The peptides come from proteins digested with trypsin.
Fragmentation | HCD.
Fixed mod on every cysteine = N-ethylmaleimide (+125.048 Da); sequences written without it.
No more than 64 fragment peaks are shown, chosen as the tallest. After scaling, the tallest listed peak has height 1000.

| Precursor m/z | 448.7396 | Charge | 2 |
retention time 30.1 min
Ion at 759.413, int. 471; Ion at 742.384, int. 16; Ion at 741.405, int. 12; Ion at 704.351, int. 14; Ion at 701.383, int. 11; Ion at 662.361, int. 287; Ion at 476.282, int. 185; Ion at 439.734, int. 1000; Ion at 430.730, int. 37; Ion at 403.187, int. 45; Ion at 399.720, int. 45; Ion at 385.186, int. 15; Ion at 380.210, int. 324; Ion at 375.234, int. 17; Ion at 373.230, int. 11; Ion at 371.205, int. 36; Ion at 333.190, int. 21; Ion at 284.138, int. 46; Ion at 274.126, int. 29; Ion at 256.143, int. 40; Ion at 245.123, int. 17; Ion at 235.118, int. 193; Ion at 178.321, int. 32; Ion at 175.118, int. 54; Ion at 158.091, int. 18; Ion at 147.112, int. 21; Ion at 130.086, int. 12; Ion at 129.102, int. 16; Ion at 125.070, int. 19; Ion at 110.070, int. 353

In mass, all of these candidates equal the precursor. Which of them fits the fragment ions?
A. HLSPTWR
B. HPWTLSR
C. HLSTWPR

Choose B, HPWTLSR. Matched b and y ions stand at 3 for A, 7 for B and 3 for C.

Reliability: 0.99
Annotation:
110.070  immonium H
158.091  y1-17
175.118  y1
235.118  b2
245.123  y2-17
256.143  internal-PW-28
284.138  internal-PW
371.205  y6-18^2+
375.234  y3
380.210  y6^2+
385.186  internal-PWT
403.187  b3-18
439.734  parent-18^2+
476.282  y4
662.361  y5
704.351  b6-18
741.405  y6-18
742.384  y6-17
759.413  y6